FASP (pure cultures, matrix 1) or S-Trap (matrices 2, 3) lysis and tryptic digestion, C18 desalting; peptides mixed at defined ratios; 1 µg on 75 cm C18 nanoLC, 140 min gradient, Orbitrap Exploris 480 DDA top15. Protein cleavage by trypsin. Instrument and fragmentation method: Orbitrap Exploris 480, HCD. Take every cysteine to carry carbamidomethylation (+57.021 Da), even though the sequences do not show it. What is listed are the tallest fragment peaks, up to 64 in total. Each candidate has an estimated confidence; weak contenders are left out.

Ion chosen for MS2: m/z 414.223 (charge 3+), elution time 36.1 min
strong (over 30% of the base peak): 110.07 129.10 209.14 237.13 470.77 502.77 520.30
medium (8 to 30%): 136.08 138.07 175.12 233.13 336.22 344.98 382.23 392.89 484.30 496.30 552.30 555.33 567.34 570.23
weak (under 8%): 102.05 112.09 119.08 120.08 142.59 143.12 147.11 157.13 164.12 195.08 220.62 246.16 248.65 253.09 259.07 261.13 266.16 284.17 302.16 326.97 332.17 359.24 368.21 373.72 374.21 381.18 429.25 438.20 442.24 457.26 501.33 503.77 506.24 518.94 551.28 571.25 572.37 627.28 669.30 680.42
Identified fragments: imm(E) = 102.05, imm(H) = 110.07, imm(R-NH3) = 112.09, y1+ = 175.12, a2+ = 209.14, b2+ = 237.13, y6++ = 336.22, precursor-CH4SO+++ = 392.89, y8++ = 429.25, y9-CH4SO++ = 470.77, y4-NH3+ = 484.30, y4+ = 501.33, y9++ = 502.77, y10-CH4SO++ = 520.30, y10++ = 552.30, y5-NH3+ = 555.33, b5+ = 570.23, y5+ = 572.37, b6+ = 669.30
Best match: HVM[+15.9949]GEVAGIRR, probability 0.99
Intensity explained: 62%; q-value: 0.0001; Neutral mass: 1239.647 Da; Order not shown by the fragments: G4-E5, G8-R10
Further peaks fit a co-eluting peptide: M[+15.9949]LAHIAR, charge 2, m/z 414.23; its peaks: y2+ = 246.16, b2+ = 261.13, b3+ = 332.17, y3+ = 359.24, y4+ = 496.30, y5+ = 567.34, y6+ = 680.42